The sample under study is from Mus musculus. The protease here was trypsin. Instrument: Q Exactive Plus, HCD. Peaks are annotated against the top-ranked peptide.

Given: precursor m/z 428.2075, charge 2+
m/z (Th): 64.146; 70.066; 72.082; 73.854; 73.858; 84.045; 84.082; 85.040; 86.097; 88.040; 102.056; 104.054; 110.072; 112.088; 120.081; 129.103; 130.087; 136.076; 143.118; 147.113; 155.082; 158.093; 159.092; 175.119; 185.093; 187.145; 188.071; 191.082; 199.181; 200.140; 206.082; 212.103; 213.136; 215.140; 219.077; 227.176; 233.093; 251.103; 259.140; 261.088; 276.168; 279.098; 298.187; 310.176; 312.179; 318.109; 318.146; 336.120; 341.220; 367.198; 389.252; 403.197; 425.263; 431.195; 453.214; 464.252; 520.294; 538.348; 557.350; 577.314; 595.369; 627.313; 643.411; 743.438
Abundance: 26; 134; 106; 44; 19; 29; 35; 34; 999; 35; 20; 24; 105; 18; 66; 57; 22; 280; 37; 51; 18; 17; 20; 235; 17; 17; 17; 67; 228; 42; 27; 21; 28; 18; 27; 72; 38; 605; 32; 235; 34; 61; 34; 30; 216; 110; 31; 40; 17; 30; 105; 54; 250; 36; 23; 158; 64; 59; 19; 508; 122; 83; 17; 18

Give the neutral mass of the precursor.
Evaluating 2 × (m/z − 1.00728) gives 854.400 Da.

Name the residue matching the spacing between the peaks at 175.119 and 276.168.
The distance between the peaks is 101.049, which fits the residue mass of threonine (T), 101.048.

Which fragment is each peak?
86.097	L/I immonium
88.040	a1
104.054	M immonium
112.088	R-NH3 immonium
136.076	Y immonium
158.093	y1-NH3
175.119	y1
187.145	LT-CO internal
215.140	LT internal
251.103	a2
259.140	y2-NH3
261.088	b2-H2O
276.168	y2
279.098	b2
318.109	b3-H2O
336.120	b3
389.252	y3
520.294	y4
577.314	y5

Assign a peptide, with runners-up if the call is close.
1) DYGMLTR | very high